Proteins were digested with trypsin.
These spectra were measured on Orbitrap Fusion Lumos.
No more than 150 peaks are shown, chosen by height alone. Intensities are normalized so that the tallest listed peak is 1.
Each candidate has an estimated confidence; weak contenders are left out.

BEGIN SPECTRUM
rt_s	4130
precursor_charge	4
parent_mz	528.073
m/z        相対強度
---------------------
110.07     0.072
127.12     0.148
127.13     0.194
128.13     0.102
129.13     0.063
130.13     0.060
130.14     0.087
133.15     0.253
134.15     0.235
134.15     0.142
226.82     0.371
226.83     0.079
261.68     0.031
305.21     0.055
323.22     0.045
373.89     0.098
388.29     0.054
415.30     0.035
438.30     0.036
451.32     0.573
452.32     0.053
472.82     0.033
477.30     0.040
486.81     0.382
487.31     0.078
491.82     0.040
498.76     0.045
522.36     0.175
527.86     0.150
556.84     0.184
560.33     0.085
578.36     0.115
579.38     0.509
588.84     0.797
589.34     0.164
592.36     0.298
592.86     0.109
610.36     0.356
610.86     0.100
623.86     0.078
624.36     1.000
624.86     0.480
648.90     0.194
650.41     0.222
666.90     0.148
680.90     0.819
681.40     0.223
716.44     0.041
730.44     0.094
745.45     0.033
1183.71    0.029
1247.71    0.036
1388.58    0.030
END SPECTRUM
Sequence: (+304.21)-RVLALDM(+15.99)GALVAGAK(+304.21)
Match probability: 99%
Not ruled out: nothing close
Mods: a TMTpro tag on the N-terminus, oxidation on M7 and a TMTpro tag on K15
Molecular formula: C81[13C]14H167N21[15N]4O25S
Share of listed intensity explained: 72%
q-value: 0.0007
Ions assigned:
127.12  reporter
127.13  reporter
128.13  reporter
129.13  reporter
130.13  reporter
130.14  reporter
133.15  reporter
134.15  reporter
134.15  reporter
261.68  y2++
305.21  whole tag
451.32  y1+
452.32  y1+ iso1
486.81  b6++
487.31  b6++ iso1
522.36  y2+
560.33  b7++
579.38  y3+
588.84  b8++
589.34  b8++ iso1
624.36  b9++
624.86  b9++ iso1
650.41  y4+
680.90  b10++
681.40  b10++ iso1
730.44  b11++
1183.71  b9-CH4SO+
1247.71  b9+